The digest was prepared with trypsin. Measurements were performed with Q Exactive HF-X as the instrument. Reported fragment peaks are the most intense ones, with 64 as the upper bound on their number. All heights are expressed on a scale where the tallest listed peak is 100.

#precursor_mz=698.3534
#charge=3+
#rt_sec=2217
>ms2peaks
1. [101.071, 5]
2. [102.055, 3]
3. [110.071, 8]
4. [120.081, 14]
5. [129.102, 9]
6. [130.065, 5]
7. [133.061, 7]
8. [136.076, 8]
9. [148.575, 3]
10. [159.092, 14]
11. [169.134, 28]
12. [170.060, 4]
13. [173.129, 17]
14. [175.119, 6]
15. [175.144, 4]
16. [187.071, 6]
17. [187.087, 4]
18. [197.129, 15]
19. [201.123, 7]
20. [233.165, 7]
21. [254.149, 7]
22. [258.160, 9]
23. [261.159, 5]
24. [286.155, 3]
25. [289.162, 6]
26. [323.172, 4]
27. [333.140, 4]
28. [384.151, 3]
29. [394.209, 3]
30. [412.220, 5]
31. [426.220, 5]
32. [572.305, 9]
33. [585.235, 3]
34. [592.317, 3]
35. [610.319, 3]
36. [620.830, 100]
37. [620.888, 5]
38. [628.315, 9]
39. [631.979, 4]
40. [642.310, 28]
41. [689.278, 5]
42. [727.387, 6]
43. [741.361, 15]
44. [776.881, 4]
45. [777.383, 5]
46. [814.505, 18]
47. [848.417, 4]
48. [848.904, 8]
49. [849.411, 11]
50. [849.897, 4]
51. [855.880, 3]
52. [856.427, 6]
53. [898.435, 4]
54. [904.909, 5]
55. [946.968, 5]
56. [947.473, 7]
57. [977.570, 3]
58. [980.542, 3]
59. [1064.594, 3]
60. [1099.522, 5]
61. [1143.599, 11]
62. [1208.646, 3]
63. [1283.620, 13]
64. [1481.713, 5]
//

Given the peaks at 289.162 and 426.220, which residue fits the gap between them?
Observed 137.058, residue mass 137.059, matched to histidine (H).

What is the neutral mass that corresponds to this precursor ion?
A neutral mass of 2092.038 Da follows from (m/z − 1.00728) × 3.

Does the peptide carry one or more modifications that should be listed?
The answer is no.

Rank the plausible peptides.
TVPVGSAPTPSGWEVTTHGGR
Assignment confidence: 99%

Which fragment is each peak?
immonium E at 102.055 | immonium H at 110.071 | immonium W at 159.092 | a(2) at 173.129 | y(1) at 175.119 | b(2) at 201.123 | internal PVG at 254.149 | y(3) at 289.162 | internal PVGSA at 412.220 | y(4) at 426.220 | y(6) at 628.315 | y(12)²⁺ at 642.310 | y(7) at 727.387 | y(14)²⁺ at 741.361 | y(15)²⁺ at 776.881 | y(15)²⁺ iso1 at 777.383 | y(17)²⁺ at 848.904 | y(17)²⁺ iso1 at 849.411 | y(8) at 856.427 | y(18)²⁺ at 898.435 | y(19)²⁺ at 946.968 | y(19)²⁺ iso1 at 947.473 | y(10) at 1099.522 | y(12) at 1283.620 | y(14) at 1481.713

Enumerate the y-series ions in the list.
y1, y3, y4, y6, y7, y8, y10, y12, y14, y15, y17, y18 and y19.

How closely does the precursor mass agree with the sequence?
m/z (calc) = 698.3519; error = +2.2 ppm.

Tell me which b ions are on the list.
b2.